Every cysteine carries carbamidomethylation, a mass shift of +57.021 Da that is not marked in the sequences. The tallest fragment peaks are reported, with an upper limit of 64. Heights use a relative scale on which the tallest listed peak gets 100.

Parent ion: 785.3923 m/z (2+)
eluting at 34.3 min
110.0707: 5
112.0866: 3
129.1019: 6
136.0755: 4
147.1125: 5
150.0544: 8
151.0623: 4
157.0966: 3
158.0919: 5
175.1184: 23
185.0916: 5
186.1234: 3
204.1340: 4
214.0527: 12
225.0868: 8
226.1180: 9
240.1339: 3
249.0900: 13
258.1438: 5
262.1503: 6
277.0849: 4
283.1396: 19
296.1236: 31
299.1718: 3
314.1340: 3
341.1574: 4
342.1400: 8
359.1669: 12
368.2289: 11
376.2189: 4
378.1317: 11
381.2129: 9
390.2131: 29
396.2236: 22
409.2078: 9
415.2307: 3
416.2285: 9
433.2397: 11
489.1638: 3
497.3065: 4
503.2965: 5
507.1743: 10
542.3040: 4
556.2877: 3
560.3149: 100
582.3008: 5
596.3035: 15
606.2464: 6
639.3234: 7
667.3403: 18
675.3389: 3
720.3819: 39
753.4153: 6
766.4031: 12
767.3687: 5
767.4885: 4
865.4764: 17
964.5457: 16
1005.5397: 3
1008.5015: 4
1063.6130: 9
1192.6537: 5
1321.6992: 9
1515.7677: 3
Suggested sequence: TM[Oxidation]EEVVVVAYGTQK
Conf.: 0.99
Mods: oxidation on M2 | Calculated monoisotopic mass: 1568.7756 Da | Mass error: -3.5 ppm | Explained intensity: 29% | Backbone bonds with an ion: 11 of 13 | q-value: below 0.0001 | Order not shown by the fragments: T1-M2, T12-Q13
Assignments: 129.1019 = y1-18, 136.0755 = Y immonium, 147.1125 = y1, 185.0916 = b2-64, 249.0900 = b2, 258.1438 = y2-17, 314.1340 = b3-64, 376.2189 = y3, 378.1317 = b3, 415.2307 = y4-18, 433.2397 = y4, 489.1638 = b4-18, 507.1743 = b4, 596.3035 = y5, 606.2464 = b5, 667.3403 = y6, 766.4031 = y7, 865.4764 = y8, 964.5457 = y9, 1063.6130 = y10, 1192.6537 = y11, 1321.6992 = y12

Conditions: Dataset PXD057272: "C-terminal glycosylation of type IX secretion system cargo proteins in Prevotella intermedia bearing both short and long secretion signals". Sample from Prevotella intermedia ATCC 25611 = DSM 20706. Sample conditions: strain: ATCC 25611; medium: brain-heart infusion and tryptic soy broth with hemin, vitamin K and cysteine; time: 24 h growth. The enzyme used for digestion was trypsin. Analysis was carried out on Orbitrap Fusion Lumos.